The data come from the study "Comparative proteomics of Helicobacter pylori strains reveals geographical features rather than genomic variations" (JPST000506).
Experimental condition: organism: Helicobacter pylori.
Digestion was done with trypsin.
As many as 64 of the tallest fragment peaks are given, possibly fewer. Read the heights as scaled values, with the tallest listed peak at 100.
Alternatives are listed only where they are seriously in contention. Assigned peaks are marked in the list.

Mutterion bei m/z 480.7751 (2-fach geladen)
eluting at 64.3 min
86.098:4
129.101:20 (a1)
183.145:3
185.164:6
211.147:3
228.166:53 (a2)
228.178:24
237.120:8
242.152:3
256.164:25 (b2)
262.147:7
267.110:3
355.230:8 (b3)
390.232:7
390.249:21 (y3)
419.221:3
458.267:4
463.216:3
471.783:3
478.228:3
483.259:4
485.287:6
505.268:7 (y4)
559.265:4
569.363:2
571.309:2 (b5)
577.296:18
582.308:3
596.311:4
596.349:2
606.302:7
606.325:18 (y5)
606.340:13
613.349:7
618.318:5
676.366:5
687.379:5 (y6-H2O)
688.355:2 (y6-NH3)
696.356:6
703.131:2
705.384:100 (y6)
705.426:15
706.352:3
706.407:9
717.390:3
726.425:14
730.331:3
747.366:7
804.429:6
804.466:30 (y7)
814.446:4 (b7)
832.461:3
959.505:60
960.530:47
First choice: (cam)-VVVTDSRK
Match confidence: more likely than not, 75%
Also possible: n/a
Observed mass: 959.536 Da